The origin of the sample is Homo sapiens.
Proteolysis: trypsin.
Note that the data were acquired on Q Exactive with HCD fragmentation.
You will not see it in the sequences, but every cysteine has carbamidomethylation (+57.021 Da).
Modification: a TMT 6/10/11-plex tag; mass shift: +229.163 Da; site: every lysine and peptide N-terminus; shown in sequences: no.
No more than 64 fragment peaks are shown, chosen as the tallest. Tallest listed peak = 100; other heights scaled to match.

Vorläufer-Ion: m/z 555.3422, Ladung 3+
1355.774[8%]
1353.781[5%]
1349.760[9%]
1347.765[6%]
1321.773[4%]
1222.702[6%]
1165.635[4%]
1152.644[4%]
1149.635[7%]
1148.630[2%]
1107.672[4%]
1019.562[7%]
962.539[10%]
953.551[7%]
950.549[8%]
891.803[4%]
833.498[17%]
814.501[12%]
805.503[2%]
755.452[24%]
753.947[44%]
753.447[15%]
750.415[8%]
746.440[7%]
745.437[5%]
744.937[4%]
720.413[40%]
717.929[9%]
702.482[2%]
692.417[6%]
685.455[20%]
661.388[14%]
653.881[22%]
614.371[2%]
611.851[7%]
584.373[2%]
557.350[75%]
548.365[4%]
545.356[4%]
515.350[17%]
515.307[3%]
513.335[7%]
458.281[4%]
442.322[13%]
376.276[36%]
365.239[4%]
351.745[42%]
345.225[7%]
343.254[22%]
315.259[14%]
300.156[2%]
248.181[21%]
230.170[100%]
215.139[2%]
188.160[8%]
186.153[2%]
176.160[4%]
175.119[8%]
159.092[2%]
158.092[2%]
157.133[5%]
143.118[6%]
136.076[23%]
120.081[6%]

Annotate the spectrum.
136.08 (immonium Y); 230.17 (intact tag); 300.16 (internal-LEG); 315.26 (a1); 343.25 (b1); 351.75 (y4++); 376.28 (y1); 442.32 (b2); 515.35 (y2-NH3); 557.35 (b3); 611.85 (y8++); 661.39 (y9++); 685.46 (y4-NH3); 692.42 (a4); 702.48 (y4); 720.41 (b4); 805.50 (a5); 814.50 (y5-NH3); 833.50 (b5); 962.54 (b6); 1019.56 (b7); 1107.67 (y7); 1222.70 (y8); 1321.77 (y9)

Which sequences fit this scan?
* LVDYLEGIRK 0.99

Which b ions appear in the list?
b1, b2, b3, b4, b5, b6 and b7.

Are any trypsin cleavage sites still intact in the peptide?
1: after R9.

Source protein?
Cytochrome c oxidase assembly factor 7 (COA7, Q96BR5), residues 40 to 49.